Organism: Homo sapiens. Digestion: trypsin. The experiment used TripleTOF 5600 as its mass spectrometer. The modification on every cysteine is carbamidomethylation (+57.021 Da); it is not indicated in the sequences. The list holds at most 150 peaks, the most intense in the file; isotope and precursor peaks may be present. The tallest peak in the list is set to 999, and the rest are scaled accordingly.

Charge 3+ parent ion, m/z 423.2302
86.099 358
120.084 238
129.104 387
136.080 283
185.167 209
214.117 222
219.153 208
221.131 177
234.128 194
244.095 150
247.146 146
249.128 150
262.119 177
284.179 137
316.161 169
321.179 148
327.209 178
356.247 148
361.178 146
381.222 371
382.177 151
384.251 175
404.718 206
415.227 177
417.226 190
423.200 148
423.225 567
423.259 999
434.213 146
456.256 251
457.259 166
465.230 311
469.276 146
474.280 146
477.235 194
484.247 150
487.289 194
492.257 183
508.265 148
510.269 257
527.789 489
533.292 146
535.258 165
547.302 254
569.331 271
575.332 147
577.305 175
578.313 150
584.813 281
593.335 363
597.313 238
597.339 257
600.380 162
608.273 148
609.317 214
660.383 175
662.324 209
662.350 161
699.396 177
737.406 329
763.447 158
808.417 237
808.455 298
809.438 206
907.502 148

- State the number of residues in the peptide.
  Length: 12 residues.

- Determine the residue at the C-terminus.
  Lysine [K].

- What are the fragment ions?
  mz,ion
381.222,y(3)
510.269,y(4)
737.406,y(7)
808.417,y(8)
404.718,y(8)^2
907.502,y(9)
527.789,y(10)^2
584.813,y(11)^2
214.117,b(2)
129.104,y(1)-18
492.257,y(4)-18
662.350,y(6)-18
417.226,precursor-18^3
120.084,Imm-F

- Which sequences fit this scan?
  1. VNFVAGAVEPHK (0.99)

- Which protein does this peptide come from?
  V-type proton ATPase 116 kDa subunit a 3 (TCIRG1, Q13488), residues 167 to 178.

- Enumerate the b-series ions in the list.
  b2.

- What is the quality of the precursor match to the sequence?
  The calculated m/z is 423.2313, so the error is -2.6 ppm.

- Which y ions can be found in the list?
  y3, y4, y7, y8, y9, y10 and y11.